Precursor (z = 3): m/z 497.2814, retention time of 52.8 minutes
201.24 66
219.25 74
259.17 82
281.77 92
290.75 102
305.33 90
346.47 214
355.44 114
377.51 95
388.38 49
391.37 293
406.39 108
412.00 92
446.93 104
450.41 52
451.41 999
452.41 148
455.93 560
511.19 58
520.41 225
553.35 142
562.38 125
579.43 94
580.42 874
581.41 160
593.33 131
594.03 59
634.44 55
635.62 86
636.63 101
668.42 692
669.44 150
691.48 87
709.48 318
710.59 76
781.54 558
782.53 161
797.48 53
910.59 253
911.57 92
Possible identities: {"(itraq8)-TFDLEEK(itraq8)": 0.50, "(itraq8)-TFDIEEK(itraq8)": 0.50}
These differ only by I and L, which have the same mass.
Neutral mass: 1488.822 Da
Ion assignments (first sequence):
201.24 66 ?
219.25 74 ?
259.17 82 ?
281.77 92 ?
290.75 102 y2++
305.33 90 ?
346.47 214 ?
355.44 114 y3++
377.51 95 ?
388.38 49 ?
391.37 293 b4++
406.39 108 b1+
412.00 92 y4++
446.93 104 b5-H2O++
450.41 52 ?
451.41 999 y1+
452.41 148 y1+ isotope
455.93 560 b5++
511.19 58 b6-H2O++
520.41 225 b6++
553.35 142 b2+
562.38 125 y2-H2O+
579.43 94 ?
580.42 874 y2+
581.41 160 y2+ isotope
593.33 131 ?
594.03 59 ?
634.44 55 ?
635.62 86 ?
636.63 101 ?
668.42 692 b3+
669.44 150 b3+ isotope
691.48 87 y3-H2O+
709.48 318 y3+
710.59 76 y3+ isotope
781.54 558 b4+
782.53 161 b4+ isotope
797.48 53 ?
910.59 253 b5+
911.57 92 b5+ isotope

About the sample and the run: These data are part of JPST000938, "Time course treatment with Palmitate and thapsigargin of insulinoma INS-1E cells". Biological source: Rattus rattus. Experimental condition: material: INS-1E insulinoma cells; strain: INS-1E. Proteins were proteolysed with trypsin. Instrument and fragmentation method: LTQ Orbitrap Velos, CID. MS2 resolution: low (0.5 m/z tolerance).